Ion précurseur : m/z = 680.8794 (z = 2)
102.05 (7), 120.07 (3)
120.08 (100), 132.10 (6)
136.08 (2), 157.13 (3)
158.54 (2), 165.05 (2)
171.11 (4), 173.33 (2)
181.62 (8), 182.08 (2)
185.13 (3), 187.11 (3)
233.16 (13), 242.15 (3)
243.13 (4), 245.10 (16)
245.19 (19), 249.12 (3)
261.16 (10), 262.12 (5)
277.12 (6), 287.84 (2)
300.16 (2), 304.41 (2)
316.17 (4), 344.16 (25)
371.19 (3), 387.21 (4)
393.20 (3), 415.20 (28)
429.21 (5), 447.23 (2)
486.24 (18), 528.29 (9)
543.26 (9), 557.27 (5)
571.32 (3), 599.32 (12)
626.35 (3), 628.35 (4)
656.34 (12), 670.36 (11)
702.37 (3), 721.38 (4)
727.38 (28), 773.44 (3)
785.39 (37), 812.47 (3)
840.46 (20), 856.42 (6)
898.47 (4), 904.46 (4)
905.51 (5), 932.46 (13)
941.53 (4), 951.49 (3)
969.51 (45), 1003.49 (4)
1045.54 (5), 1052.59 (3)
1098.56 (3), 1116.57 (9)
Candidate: LAPM(ox)VAAGLEFLL - 98%
Measured neutral mass: 1359.744 Da | Cleavage: one end was not made by the enzyme | Order taken from the database: L1-A2, P3-M4
Explained peaks: y1 = 132.10 | y2 = 245.19 | b2 = 185.13 | b4 = 429.21 | b5 = 528.29 | b6 = 599.32 | b7 = 670.36 | b8 = 727.38 | b9 = 840.46 | b10 = 969.51 | b11 = 1116.57 | b10-CH4SO = 905.51 | b10-H2O = 951.49 | b11-H2O = 1098.56 | a2 = 157.13 | a9 = 812.47 | int VA = 171.11 | int FL-CO = 233.16 | int VAA = 242.15 | int LE = 243.13 | int PM(ox) = 245.10 | int EF-CO = 249.12 | int FL = 261.16 | int EF = 277.12 | int GLE = 300.16 | int PM(ox)V = 344.16 | int AGLE = 371.19 | int APM(ox)V = 415.20 | int GLEF = 447.23 | int PM(ox)VAA = 486.24 | int PM(ox)VAAG = 543.26 | Imm-E = 102.05 | Imm-F = 120.08

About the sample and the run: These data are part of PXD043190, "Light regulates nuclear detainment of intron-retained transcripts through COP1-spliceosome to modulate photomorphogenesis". Sample species: Arabidopsis thaliana. The study asks how light and the E3 ligase COP1 control intron retention and nuclear detainment of intron-retained transcripts through the spliceosome during Arabidopsis seedling photomorphogenesis. For this proteomics part, tagged dominant cop1-6 suppressor proteins (DCS1–DCS6) were immunoprecipitated from overexpression lines, and co-purified proteins were identified to define the DCS interactomes and their links to the spliceosome. Sample details: genotype: DCS3 overexpression (HA tag); treatment: immunoprecipitation bait DCS3 (HA tag). For digestion, trypsin was used. For these measurements the instrument was Orbitrap Fusion and fragmentation was done by HCD.